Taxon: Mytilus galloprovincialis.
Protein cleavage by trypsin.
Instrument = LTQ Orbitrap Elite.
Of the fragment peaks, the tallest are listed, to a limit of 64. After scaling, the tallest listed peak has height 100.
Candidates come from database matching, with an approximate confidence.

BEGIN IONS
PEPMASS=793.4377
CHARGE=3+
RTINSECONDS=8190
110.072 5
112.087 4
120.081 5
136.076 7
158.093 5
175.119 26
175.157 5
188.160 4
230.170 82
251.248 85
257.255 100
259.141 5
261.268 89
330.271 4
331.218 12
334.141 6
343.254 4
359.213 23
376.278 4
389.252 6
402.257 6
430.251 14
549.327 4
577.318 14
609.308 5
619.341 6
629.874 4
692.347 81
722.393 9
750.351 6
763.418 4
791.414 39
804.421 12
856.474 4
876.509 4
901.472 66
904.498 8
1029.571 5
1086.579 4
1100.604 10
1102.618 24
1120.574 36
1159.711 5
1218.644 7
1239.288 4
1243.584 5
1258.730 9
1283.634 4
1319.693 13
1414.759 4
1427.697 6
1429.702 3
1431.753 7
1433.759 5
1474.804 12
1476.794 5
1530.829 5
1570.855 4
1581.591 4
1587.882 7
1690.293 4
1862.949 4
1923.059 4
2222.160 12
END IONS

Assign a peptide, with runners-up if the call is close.
(tmt)-EAFDVLTDK(tmt)PGQTELTR (0.99)

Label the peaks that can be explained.
112.087 → imm R-17
120.081 → imm F
158.093 → y1-17
175.119 → y1
230.170 → cleaved tag
259.141 → y2-17
331.218 → a1
334.141 → internal AFD
359.213 → b1
389.252 → y3
402.257 → a2
430.251 → b2
549.327 → a3
577.318 → b3
619.341 → y5
629.874 → y9(2+)
692.347 → b4
763.418 → a5
791.414 → b5
804.421 → y7
901.472 → y8
904.498 → b6
1120.574 → b8
1258.730 → y9
1474.804 → y11
1570.855 → y12-17
1587.882 → y12